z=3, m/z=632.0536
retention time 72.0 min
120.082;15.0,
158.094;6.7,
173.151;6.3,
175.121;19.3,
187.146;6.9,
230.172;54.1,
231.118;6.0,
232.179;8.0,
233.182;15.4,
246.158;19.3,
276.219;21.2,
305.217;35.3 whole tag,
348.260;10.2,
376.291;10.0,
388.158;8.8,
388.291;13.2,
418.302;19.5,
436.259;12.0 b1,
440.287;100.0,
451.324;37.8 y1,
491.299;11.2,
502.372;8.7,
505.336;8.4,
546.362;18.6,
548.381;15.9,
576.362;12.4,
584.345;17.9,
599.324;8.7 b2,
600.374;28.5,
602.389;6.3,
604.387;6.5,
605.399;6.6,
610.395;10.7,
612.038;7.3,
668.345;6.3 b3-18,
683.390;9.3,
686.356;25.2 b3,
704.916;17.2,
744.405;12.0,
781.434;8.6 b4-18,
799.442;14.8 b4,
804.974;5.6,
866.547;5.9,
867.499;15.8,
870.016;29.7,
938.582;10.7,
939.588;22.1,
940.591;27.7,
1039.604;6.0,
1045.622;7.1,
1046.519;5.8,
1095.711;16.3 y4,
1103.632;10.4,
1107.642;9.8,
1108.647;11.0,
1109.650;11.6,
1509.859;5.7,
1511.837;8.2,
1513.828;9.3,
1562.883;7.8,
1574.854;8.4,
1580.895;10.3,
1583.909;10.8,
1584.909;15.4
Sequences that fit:
- (+304.21)-MYSIPK(+304.21)DK(+304.21), probability 90%
Modifications: a TMTpro tag on the N-terminus, a TMTpro tag on K6 and a TMTpro tag on K8
Elemental formula: C68[13C]21H147N13[15N]6O22S
Error: +9.2 ppm
Intensity explained: 17%
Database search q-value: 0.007
From protein: E3 ubiquitin-protein ligase HUWE1 (Huwe1, Q7TMY8)
Protein's organism: Mus musculus
Order taken from the database: P5-D7

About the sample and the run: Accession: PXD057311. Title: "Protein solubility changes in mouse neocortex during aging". The analysed material came from Mus musculus. Conditions of this sample: run type: fraction series; material: neocortex; fraction: basic pH fraction 30. The protease here was trypsin. Instrument: Orbitrap Exploris 480 (fragmentation by HCD).